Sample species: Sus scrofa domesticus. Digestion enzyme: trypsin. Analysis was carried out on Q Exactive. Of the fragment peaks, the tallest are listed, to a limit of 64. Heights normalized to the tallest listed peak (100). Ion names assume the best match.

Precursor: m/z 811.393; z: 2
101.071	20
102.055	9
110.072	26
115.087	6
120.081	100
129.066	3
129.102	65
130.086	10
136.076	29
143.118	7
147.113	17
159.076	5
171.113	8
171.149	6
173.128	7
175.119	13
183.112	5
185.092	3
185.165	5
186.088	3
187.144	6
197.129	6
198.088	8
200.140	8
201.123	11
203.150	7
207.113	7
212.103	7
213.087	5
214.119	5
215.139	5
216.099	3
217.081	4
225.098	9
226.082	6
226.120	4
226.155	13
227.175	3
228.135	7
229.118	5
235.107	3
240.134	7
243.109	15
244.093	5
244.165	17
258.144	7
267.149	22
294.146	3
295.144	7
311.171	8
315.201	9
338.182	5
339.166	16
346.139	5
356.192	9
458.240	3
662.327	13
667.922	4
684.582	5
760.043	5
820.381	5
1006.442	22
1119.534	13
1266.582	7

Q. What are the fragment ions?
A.
147.113 y1
244.165 y2
315.201 y3
820.381 y7
1006.442 y9
1119.534 y10
1266.582 y11
243.109 b2
356.192 b3
129.102 y1-H2O
130.086 y1-NH3
226.155 y2-H2O
225.098 b2-H2O
226.082 b2-NH3
338.182 b3-H2O
339.166 b3-NH3
101.071 a1
143.118 int LG-CO
171.113 int LG
200.140 int NL-CO
216.099 int DQ-CO
228.135 int NL
244.093 int DQ
102.055 immonium E
120.081 immonium F

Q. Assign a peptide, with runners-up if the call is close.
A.
* QNLFLGEDQFDAPK [0.90]